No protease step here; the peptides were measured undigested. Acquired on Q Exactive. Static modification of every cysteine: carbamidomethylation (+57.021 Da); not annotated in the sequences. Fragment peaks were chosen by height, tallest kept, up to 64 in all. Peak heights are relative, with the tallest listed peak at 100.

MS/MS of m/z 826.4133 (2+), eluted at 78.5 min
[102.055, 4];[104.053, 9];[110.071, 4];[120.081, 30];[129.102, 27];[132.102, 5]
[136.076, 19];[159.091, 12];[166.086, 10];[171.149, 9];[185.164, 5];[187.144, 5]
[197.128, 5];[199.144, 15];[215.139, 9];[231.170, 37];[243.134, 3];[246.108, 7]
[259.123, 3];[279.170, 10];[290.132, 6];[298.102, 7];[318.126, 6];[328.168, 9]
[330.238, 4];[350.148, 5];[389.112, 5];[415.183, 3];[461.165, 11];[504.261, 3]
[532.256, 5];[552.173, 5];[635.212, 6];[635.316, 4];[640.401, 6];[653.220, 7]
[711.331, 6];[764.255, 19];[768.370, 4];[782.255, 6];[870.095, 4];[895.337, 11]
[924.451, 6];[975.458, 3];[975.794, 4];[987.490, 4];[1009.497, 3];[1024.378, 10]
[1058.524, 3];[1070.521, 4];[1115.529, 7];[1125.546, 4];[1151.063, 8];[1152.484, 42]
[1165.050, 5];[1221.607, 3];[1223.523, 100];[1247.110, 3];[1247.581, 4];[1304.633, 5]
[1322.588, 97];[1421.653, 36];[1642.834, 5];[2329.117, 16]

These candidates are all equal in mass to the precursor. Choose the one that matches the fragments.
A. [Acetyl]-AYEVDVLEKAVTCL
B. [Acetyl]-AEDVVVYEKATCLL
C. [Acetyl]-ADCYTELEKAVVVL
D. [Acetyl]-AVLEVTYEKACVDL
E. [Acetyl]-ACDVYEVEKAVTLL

C ([Acetyl]-ADCYTELEKAVVVL). How many b and y ions match? 1 for A, 1 for B, 14 for C, 1 for D and 2 for E.

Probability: 99%
Matched peaks: y1 at 132.102; y2 at 231.170; y3 at 330.238; b3 at 389.112; b4 at 552.173; b5 at 653.220; b6 at 782.255; b7 at 895.337; b8 at 1024.378; b9 at 1152.484; b10 at 1223.523; b11 at 1322.588; b12 at 1421.653; b12(2+) at 711.331; b5-H2O at 635.212; b6-H2O at 764.255; internal VV-CO at 171.149; internal VV at 199.144; internal EL-CO at 215.139; internal EL at 243.134; imm(E) at 102.055; imm(Y) at 136.076